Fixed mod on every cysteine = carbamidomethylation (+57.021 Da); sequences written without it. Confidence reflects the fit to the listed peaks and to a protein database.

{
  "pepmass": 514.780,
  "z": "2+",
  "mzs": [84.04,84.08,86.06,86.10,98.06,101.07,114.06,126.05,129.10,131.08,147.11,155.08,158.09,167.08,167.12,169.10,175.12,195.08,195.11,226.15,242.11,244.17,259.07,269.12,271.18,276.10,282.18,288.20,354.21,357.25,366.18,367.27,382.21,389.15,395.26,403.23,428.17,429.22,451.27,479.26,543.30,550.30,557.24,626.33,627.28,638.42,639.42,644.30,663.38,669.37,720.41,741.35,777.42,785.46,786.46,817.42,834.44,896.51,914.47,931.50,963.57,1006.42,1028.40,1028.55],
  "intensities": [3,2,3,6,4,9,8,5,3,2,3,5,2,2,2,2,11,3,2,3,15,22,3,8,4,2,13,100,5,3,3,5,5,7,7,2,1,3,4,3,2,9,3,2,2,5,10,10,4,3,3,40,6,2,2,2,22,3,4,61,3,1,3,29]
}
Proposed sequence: PPGNIFDIR
Match probability: 0.99
Modified residues: none
Elemental formula: C47H73N13O13
Share of listed intensity explained: 66%
Cleavages seen: 8 of 8
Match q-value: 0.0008
From protein: Ammonia monooxygenase subunit B (amoB, A0A060HVN7)
Protein positions: 98-106
Taxon: Nitrososphaera viennensis
Neutral mass: 1027.545 Da
Termini: one end was not made by the enzyme
Fragment matches: 86.10 is imm(L/I), 155.08 is int PG, 158.09 is y1-NH3, 167.12 is a2, 175.12 is y1, 195.11 is b2, 269.12 is int PGN, 271.18 is y2-NH3, 288.20 is y2, 366.18 is b4, 382.21 is int PGNI, 403.23 is y3, 451.27 is a5, 479.26 is b5, 550.30 is y4, 626.33 is b6, 644.30 is int PGNIFD, 663.38 is y5, 741.35 is b7, 777.42 is y6, 817.42 is y7-NH3, 834.44 is y7, 914.47 is y8-NH3, 931.50 is y8, 1028.55 is parent

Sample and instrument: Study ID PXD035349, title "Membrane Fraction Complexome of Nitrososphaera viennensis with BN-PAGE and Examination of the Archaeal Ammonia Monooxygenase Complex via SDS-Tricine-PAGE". The sample was obtained from Nitrososphaera viennensis EN76. Membrane fractions were isolated by ultracentrifugation, solubilised with DDM and separated by 3-12% BN-PAGE or 15% SDS-Tricine-PAGE. Gel bands were reduced, alkylated and digested with trypsin, chymotrypsin or GluC, then desalted on C18 StageTips. Analysis by nanoLC-MS/MS on a Q Exactive HF-X with HCD. Recorded for this sample: strain: EN76; material: membrane fraction; medium: freshwater medium with ammonium chloride and pyruvate; setting: continuous bioreactor culture; extract: n-dodecyl-beta-D-maltoside solubilised membrane proteins, gel bands. The proteins underwent trypsin digestion. The peak lists were processed by MaxQuant, which moves fragments of known charge to their 1+ m/z.